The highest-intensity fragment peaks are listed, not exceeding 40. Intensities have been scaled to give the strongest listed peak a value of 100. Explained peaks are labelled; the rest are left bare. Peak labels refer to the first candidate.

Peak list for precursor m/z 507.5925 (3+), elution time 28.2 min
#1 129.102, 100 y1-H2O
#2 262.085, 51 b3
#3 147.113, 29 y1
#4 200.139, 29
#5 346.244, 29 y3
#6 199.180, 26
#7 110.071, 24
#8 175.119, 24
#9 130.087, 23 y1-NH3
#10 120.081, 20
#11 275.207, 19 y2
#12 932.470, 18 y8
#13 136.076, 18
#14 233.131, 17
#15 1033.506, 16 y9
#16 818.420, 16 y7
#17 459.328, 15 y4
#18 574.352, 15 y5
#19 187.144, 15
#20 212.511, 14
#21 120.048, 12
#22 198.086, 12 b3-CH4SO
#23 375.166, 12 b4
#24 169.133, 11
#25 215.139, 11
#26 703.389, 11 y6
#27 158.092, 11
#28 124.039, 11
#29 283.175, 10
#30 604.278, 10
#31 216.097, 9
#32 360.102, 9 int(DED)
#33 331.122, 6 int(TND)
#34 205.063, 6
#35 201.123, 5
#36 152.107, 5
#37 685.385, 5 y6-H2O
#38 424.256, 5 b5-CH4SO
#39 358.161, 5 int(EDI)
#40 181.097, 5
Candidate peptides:
1) GGM(+15.99)ILTNDEDIAKK (prob. 99%)
Modifications: oxidation on M3
Monoisotopic mass: 1519.7552 Da
Intensity explained: 58%
From protein: Serine hydroxymethyltransferase (glyA, A0A1I7NFB8)
Observed mass: 1519.756 Da

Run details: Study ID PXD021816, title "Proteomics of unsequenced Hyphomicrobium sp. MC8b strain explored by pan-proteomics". Species of origin: Hyphomicrobium sp. MC8b. The sample: strain: MC8b; material: cells; medium: mineral minimal medium; time: exponential phase; genome: PRJEB40967. Cleaved with trypsin. The instrument used was Q Exactive HF.